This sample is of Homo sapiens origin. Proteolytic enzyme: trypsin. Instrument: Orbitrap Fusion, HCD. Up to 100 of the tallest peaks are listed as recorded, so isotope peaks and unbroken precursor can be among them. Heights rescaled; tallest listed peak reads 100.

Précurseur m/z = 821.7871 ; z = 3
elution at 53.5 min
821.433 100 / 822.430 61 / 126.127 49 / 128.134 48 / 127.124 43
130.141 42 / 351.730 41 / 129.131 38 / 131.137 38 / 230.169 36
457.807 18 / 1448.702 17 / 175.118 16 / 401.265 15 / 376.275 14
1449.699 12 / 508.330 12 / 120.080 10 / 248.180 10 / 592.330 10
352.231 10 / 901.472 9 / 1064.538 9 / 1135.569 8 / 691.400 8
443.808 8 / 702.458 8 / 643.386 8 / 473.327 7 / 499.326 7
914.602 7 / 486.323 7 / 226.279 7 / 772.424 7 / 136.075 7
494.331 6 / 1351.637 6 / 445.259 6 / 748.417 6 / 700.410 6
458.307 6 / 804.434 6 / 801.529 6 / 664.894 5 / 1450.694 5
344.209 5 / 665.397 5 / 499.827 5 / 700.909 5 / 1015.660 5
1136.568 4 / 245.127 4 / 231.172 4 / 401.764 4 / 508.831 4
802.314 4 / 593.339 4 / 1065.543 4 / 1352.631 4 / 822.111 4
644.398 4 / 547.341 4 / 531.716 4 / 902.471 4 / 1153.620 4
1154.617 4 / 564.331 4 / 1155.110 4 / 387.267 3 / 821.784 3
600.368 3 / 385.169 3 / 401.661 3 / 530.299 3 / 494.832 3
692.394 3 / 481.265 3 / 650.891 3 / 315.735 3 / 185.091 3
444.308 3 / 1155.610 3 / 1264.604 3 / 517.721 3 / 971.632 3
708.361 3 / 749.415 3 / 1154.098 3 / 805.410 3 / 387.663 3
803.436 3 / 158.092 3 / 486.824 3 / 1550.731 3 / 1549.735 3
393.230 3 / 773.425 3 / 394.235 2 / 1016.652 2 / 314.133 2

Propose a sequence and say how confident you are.
(+229.16)-K(+229.16)DVLTPSEAYEELLNQR (confidence 99%)

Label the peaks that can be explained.
m/z 175.118: y1 +R
m/z 530.299: y4 +LNQ
m/z 643.386: y5 +L
m/z 772.424: y6 +E
m/z 901.472: y7 +E
m/z 1064.538: y8 +Y
m/z 1135.569: y9 +A
m/z 1264.604: y10 +E
m/z 1351.637: y11 +S
m/z 1448.702: y12 +P
m/z 1549.735: y13 +T
m/z 702.458: b2 +(+229.16)-K(+229.16)D
m/z 351.730: b2++
m/z 801.529: b3 +V
m/z 401.265: b3++
m/z 914.602: b4 +L
m/z 457.807: b4++
m/z 1015.660: b5 +T
m/z 508.330: b5++
m/z 600.368: b7++ +PS
m/z 664.894: b8++ +E
m/z 700.410: b9++ +A
m/z 158.092: y1-NH3
m/z 499.326: b5-H2O++
m/z 691.400: b9-H2O++
m/z 821.784: precursor+++
m/z 185.091: PS internal
m/z 314.133: PSE internal
m/z 385.169: PSEA internal
m/z 136.075: imm Y
m/z 230.169: whole tag
m/z 126.127: tag reporter
m/z 127.124: tag reporter
m/z 128.134: tag reporter
m/z 129.131: tag reporter
m/z 130.141: tag reporter
m/z 131.137: tag reporter
m/z 231.172: whole tag 13C
m/z 352.231: b2++ 13C
m/z 401.764: b3++ 13C
m/z 458.307: b4++ 13C
m/z 499.827: b5-H2O++ 13C
m/z 508.831: b5++ 13C
m/z 665.397: b8++ 13C
m/z 700.909: b9++ 13C
m/z 773.425: y6 13C
m/z 822.111: precursor+++ 13C
m/z 902.471: y7 13C
m/z 1065.543: y8 13C
m/z 1136.568: y9 13C
m/z 1352.631: y11 13C
m/z 1449.699: y12 13C
m/z 1450.694: y12 13C2
m/z 1550.731: y13 13C

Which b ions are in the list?
b2, b3, b4, b5, b7, b8 and b9.

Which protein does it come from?
Centrosome and spindle pole-associated protein 1 (CSPP1, Q1MSJ5), residues 238 to 254.

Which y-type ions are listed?
y1, y4, y5, y6, y7, y8, y9, y10, y11, y12 and y13.